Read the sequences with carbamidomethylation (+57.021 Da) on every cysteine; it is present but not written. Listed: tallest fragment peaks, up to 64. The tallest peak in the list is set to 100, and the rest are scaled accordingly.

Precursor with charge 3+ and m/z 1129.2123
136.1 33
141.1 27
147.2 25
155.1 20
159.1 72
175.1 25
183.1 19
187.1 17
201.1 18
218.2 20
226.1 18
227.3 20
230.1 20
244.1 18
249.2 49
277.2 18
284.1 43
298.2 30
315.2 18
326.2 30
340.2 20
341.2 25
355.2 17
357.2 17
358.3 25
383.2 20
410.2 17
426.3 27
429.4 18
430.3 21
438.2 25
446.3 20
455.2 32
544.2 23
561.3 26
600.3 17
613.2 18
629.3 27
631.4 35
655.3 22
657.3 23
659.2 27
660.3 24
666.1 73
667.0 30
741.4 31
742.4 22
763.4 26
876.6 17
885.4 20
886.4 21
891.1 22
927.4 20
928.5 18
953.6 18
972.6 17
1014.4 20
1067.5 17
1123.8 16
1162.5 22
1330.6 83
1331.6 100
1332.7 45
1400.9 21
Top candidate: YLGPEVPKDTWLWQDNIPAGNDLSDDEVAK - probable
Modifications: none | Formula: C152H225N37O51 | Precursor error: +0.0 ppm | Explained intensity: 33% | Protein: Catalase-peroxidase 1 (katG1, A0R609) | Position in protein: 433-462 | Residues whose order the peaks leave open: Y1-L2, G3-I17, P18-A19, G20-D22, S24-D25, E27-V28
Fragment annotation: 136.1 is immonium Y, 147.2 is y1, 159.1 is immonium W, 201.1 is y2-NH3, 218.2 is y2, 249.2 is a2, 277.2 is b2, 446.3 is y4, 561.3 is y5, 631.4 is a6, 659.2 is b6 or y6-NH3, 666.1 is y13++, 763.4 is y7, 876.6 is y8, 1162.5 is y11, 1330.6 is y13

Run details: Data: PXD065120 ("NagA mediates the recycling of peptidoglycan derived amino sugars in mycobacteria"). The sample analysed here came from Mycolicibacterium smegmatis. Protein digestion was performed with trypsin. Run on Orbitrap Fusion. Fragments were measured at unit resolution, so match them within 0.5 m/z.